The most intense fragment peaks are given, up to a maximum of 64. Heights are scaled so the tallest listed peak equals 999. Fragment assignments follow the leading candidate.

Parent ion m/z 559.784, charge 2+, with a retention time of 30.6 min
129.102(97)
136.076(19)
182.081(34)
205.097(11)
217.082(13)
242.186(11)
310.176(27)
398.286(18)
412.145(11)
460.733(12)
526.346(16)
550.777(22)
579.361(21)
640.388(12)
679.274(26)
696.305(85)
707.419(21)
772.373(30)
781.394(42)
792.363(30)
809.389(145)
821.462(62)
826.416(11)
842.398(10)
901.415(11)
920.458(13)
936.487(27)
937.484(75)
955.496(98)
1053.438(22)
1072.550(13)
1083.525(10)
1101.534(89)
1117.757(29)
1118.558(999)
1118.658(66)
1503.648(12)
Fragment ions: y1 = 182.081 | y2 = 310.176 | y4 = 579.361 | y5 = 707.419 | y6 = 821.462 | y7 = 936.487 | b4 = 412.145 | b6 = 696.305 | b7 = 809.389 | b8 = 937.484 | b6-NH3 = 679.274 | b7-NH3 = 792.363 | b8-NH3 = 920.458 | b8-NH3(2+) = 460.733 | a7 = 781.394 | precursor-H2O(2+) = 550.777 | precursor = 1118.558 | RLK internal = 398.286 | QRLK internal = 526.346 | Y immonium = 136.076
Top candidate: (pyro)-QADNQRLKY
ID confidence: 99%
Calculated mass: 1117.5516 Da
Matched intensity: 76%
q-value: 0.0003
Source protein: Nuclear distribution protein nudE-like 1 (NDEL1, Q9GZM8)
Residues: 66-74
Organism: Homo sapiens
Neutral mass: 1117.553 Da
Residues the ladder does not order: Q1-A2

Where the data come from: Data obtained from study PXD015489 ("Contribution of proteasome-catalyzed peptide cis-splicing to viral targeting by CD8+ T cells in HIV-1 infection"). Sample source (organism): Homo sapiens. Sample details: strain: C8166; material: T cell line cells; treatment: uninfected; extract: HLA class I-bound peptides (W6/32 immunoprecipitation). Digestion protocol: none (no protease). The mass spectrometer used for acquisition was Orbitrap Fusion Lumos.